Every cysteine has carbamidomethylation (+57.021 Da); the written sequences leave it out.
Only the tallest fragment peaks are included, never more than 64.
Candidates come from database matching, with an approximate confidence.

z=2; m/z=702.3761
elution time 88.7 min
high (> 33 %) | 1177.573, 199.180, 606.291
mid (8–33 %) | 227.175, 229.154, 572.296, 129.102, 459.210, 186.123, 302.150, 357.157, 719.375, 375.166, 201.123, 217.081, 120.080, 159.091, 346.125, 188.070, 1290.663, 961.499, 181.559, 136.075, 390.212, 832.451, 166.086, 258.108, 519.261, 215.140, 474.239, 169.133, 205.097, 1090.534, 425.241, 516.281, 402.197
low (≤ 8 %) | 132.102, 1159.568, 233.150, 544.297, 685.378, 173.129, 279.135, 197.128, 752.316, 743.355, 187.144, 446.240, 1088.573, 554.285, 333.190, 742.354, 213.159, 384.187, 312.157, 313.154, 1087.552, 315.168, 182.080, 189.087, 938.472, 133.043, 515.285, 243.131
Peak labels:
205.097	y1 +W
333.190	y2 +K
390.212	y3 +G
519.261	y4 +E
606.291	y5 +S
719.375	y6 +I
832.451	y7 +L
961.499	y8 +E
1090.534	y9 +E
1177.573	y10 +S
1290.663	y11 +I
227.175	b2 +II
572.296	b5 +SEE
685.378	b6 +L
1159.568	y10-H2O
425.241	b4-H2O
554.285	b5-H2O
199.180	a2
544.297	a5
173.129	int IS-CO
186.123	int GK
189.087	int SE-CO
201.123	int IS
217.081	int SE
315.168	int EGK
346.125	int SEE
402.197	int SEGK
459.210	int ISEE
159.091	immonium W
Proposed peptide: IISEELISEGKW, probability 99%
Modifications: none; Elemental formula: C64H102N14O21; Calculated monoisotopic mass: 1402.7344 Da; Precursor mass error: +2.3 ppm; Backbone bonds with an ion: 11 of 11

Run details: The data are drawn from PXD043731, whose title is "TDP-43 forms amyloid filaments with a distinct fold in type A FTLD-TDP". Organism of origin: Homo sapiens. Enzymatic digestion was performed using chymotrypsin. Spectra from Orbitrap Eclipse, fragmentation method HCD.